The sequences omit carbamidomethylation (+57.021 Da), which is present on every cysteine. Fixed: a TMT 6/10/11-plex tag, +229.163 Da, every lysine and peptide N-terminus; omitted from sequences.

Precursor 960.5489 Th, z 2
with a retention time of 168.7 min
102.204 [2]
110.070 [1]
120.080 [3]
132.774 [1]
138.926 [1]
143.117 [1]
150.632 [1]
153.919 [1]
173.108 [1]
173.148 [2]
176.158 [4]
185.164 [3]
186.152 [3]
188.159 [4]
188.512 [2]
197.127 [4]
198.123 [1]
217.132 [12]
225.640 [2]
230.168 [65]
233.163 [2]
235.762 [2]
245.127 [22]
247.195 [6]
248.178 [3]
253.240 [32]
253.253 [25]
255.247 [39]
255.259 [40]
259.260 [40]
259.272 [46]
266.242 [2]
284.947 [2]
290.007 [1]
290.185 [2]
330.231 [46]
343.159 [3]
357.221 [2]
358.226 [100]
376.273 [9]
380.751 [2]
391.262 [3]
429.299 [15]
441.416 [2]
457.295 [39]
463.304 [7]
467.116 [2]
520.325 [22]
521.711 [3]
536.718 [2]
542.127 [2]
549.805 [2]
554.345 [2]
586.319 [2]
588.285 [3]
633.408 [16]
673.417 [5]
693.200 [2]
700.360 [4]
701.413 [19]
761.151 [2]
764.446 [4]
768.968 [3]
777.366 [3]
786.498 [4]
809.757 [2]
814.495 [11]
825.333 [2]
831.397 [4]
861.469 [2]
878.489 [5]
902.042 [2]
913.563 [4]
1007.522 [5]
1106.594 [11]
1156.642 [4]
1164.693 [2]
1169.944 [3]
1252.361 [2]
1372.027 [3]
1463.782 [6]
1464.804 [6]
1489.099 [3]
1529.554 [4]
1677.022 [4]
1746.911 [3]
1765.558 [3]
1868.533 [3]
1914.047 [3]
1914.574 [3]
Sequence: QVPFIVENMLGSK
Confidence: confident, 99%
Other candidates: -
Modified residues: only the fixed ones; Formula: C82[13C]8H148N18[15N]2O23S; Calculated monoisotopic mass: 1919.0956 Da; Share of listed intensity explained: 55%; Backbone bonds with an ion: 12 of 12; Protein match: Succinyl-CoA synthetase beta subunit (MGAL_10B005932, A0A8B6D7Z7); Taxon: Mytilus galloprovincialis; Observed mass: 1919.083 Da
Peak annotations:
120.080: imm. F
197.127: int VP
217.132: int PF-CO
230.168: tag ion
245.127: int PF
330.231: a1
343.159: int VEN
358.226: b1
376.273: y1
429.299: a2
457.295: b2
463.304: y2
520.325: y3
554.345: b3
586.319: int PFIVE
633.408: y4
673.417: a4
700.360: int PFIVEN
701.413: b4
764.446: y5
786.498: a5
814.495: b5
861.469: y6-NH3
878.489: y6
913.563: b6
1007.522: y7
1106.594: y8
1156.642: b8

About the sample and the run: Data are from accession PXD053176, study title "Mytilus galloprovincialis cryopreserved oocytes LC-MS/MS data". This one is from Mytilus galloprovincialis. Conditions of this sample: material: oocytes; multiplexed conditions: seawater control, DMSO 1.5 M, ethylene glycol 1.5 M, each cryoprotectant with flash freezing or monitored slow freezing; fraction: 7. For digestion, trypsin was used. What were the spectra measured on? LTQ Orbitrap Elite.